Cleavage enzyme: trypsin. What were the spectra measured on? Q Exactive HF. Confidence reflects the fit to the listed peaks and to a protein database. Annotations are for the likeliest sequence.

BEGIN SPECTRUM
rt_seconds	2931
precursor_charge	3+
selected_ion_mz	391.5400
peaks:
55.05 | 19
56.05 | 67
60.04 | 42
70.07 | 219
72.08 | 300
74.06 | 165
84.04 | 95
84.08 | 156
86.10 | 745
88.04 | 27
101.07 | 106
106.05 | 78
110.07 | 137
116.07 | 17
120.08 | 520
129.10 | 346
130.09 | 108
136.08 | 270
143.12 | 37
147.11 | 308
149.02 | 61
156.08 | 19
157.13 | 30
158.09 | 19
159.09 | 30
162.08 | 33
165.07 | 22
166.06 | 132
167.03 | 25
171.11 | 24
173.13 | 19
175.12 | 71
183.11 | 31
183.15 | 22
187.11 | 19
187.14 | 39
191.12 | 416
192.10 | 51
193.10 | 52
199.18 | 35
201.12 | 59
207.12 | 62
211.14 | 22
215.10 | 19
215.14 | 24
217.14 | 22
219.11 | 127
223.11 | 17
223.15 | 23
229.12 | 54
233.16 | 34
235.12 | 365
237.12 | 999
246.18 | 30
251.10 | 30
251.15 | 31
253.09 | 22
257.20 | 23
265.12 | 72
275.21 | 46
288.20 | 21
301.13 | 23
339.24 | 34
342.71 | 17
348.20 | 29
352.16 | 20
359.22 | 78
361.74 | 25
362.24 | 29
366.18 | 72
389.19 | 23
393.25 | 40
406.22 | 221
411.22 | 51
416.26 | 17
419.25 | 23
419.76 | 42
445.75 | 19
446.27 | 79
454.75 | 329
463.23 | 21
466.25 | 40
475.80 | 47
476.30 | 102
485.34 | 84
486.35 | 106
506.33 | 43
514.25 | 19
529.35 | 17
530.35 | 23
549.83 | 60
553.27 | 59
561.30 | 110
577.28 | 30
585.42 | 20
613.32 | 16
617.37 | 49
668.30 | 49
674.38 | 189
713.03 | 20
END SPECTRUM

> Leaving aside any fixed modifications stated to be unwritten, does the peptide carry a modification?
No reportable modification.

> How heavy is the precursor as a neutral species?
Neutral mass = 3 × (m/z − 1.00728) = 1171.598 Da.

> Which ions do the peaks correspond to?
y1 +R (175.12), y2 +L (288.20), y4 +GT (446.27), y5 +D (561.30), y6 +L (674.38), y7 2+ +H (406.22), y8 2+ +P (454.75), b2 +TY (265.12), y1-NH3 (158.09), y8-H2O 2+ (445.75), a1 (74.06), a2 (237.12), internal-PHL (348.20), internal-HLD (366.18), internal-PHLD (463.23), imm. P (70.07), imm. L/I (86.10), imm. D (88.04), imm. H (110.07), imm. Y (136.08)

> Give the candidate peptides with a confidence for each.
TYPHLDGTLR, probability 99%

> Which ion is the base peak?
Identity of m/z 237.12: a2 - the first 2 residues (TY), charge 1+, minus CO.